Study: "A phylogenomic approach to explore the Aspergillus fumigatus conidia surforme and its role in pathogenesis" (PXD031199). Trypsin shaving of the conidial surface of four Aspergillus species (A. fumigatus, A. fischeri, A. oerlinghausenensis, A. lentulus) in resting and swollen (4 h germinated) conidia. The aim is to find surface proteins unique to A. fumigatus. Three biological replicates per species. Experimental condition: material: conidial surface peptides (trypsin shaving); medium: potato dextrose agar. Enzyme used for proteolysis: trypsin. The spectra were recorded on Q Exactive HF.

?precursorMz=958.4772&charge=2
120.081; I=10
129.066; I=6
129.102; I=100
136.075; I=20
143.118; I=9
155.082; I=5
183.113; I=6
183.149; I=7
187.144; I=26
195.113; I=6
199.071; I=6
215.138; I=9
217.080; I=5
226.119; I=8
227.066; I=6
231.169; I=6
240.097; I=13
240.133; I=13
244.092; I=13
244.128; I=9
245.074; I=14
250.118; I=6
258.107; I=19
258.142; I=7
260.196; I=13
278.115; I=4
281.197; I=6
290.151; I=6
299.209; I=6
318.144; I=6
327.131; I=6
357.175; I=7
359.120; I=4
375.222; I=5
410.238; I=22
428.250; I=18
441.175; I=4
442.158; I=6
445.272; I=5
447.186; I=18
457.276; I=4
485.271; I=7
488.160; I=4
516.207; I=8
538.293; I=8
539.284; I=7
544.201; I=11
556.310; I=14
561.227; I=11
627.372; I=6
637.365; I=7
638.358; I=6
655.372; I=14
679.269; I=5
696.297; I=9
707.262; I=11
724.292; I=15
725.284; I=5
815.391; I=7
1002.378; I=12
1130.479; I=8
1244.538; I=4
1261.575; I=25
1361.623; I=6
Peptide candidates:
1) GLKEQVPGYENYYDKL, probability 99%
Mods: none
Molecular formula: C88H130N20O28
Calculated monoisotopic mass: 1914.9363 Da
Explained intensity: 40%
Bonds covered: 8 of 15
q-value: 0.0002
Precursor neutral mass: 1914.940 Da
What each peak is: 136.075 -> immonium Y, 143.118 -> a2, 260.196 -> y2, 281.197 -> b3-H2O, 299.209 -> b3, 318.144 -> internal PGY, 357.175 -> internal EQV, 375.222 -> y3, 410.238 -> b4-H2O, 428.250 -> b4, 441.175 -> internal NYY, 442.158 -> internal YYD, 447.186 -> internal PGYE, 485.271 -> internal KEQV, 538.293 -> y4, 539.284 -> b5-NH3, 556.310 -> b5, 561.227 -> internal PGYEN, 637.365 -> b6-H2O, 638.358 -> b6-NH3, 655.372 -> b6, 724.292 -> internal PGYENY, 815.391 -> y6, 1244.538 -> y10-NH3, 1261.575 -> y10, 1361.623 -> b12-NH3